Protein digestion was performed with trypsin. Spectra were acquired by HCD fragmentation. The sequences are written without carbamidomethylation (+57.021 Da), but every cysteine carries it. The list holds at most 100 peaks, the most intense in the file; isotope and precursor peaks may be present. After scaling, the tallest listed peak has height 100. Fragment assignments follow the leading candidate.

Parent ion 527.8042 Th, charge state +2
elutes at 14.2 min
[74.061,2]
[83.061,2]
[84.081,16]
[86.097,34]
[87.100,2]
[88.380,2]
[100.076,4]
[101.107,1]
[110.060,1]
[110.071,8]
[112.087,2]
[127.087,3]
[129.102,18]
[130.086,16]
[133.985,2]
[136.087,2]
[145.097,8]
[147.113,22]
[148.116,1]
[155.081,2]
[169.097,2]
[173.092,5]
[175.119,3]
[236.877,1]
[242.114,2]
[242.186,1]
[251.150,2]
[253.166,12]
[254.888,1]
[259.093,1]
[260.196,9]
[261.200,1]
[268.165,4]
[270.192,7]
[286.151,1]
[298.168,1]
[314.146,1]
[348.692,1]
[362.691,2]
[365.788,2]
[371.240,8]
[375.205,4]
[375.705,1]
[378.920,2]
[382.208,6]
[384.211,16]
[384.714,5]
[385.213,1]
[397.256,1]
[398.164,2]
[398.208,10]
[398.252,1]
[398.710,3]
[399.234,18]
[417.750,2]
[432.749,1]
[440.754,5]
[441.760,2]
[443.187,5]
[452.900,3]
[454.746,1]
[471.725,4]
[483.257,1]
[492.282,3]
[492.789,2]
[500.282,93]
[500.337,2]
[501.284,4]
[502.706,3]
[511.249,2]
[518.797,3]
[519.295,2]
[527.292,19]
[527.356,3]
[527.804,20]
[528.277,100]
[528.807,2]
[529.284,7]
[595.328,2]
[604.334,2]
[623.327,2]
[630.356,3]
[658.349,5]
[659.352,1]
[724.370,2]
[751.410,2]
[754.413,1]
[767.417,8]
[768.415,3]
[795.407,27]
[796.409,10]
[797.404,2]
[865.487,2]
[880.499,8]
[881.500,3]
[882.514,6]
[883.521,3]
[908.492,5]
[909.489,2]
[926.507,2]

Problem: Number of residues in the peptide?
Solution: It has 9 residues.

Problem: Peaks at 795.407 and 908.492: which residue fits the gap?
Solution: The peaks are 113.085 apart, matching leucine or isoleucine (L/I) with residue mass 113.084.

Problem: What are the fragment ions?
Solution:
- 147.113: y1
- 260.196: y2
- 397.256: y3
- 882.514: y7
- 492.282: y8^2+
- 173.092: b2
- 658.349: b6
- 795.407: b7
- 398.208: b7^2+
- 908.492: b8
- 454.746: b8^2+
- 129.102: y1-H2O
- 130.086: y1-NH3
- 242.186: y2-H2O
- 865.487: y7-NH3
- 155.081: b2-H2O
- 242.114: b3-H2O
- 145.097: a2
- 630.356: a6
- 767.417: a7
- 880.499: a8
- 518.797: precursor-H2O^2+
- 527.804: precursor^2+
- 399.234: LRE internal
- 74.061: imm T
- 84.081: imm K-NH3
- 86.097: imm L/I
- 101.107: imm K
- 110.071: imm H
- 112.087: imm R-NH3
- 87.100: imm L/I M+1
- 148.116: y1 M+1
- 261.200: y2 M+1
- 398.710: b7^2+ M+1
- 492.789: y8^2+ M+1
- 519.295: precursor-H2O^2+ M+1
- 659.352: b6 M+1
- 768.415: a7 M+1
- 796.409: b7 M+1
- 881.500: a8 M+1
- 883.521: y7 M+1
- 909.489: b8 M+1

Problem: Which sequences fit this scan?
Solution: ATSLREHIK
Assignment confidence: 0.99
Next best: none

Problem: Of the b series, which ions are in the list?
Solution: b2, b6, b7 and b8.

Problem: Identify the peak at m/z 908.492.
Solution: Ion: b8. m/z: 908.492. Corresponds to the first 8 residues (ATSLREHI), charge 1+.

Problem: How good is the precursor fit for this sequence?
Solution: The calculated m/z equals 527.8038; accordingly, the error equals +0.7 ppm.

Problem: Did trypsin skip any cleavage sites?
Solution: 1, located after R5.